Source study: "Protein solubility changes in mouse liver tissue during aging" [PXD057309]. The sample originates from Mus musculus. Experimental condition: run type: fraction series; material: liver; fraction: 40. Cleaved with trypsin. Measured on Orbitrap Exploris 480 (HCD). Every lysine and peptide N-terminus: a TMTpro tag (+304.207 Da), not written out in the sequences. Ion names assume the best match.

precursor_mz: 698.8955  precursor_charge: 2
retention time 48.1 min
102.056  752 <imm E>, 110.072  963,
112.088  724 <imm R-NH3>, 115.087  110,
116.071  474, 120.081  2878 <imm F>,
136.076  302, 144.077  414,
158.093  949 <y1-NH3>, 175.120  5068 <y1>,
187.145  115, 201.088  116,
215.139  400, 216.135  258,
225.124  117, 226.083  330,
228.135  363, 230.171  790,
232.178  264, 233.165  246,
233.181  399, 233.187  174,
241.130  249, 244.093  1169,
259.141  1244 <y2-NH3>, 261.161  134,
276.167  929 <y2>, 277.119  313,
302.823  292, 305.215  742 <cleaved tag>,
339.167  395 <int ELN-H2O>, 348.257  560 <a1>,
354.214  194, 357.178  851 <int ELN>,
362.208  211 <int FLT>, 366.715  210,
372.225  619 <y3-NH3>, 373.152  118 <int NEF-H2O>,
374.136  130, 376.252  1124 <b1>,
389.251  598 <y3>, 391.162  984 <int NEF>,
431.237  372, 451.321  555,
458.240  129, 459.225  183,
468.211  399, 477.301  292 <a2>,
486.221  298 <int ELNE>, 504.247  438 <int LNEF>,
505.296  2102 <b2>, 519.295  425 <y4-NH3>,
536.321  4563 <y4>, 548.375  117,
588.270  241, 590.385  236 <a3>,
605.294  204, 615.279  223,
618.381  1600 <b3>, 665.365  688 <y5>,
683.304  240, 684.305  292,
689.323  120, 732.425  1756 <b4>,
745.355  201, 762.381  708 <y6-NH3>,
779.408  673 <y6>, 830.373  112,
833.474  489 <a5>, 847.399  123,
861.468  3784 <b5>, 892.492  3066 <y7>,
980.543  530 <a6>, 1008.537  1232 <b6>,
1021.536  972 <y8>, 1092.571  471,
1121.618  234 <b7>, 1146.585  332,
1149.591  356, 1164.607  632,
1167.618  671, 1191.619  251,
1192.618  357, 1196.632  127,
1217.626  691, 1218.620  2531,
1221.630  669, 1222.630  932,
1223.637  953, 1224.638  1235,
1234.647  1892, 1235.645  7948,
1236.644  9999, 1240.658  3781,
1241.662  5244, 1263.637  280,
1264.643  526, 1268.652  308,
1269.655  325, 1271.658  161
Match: AELNEFLTR
Estimated probability: 99%
Mods: only the fixed ones
Matched intensity: 45%
Protein: Small ribosomal subunit protein uS3 (Rps3, P62908)
Taxon: Mus musculus
Precursor neutral mass: 1395.776 Da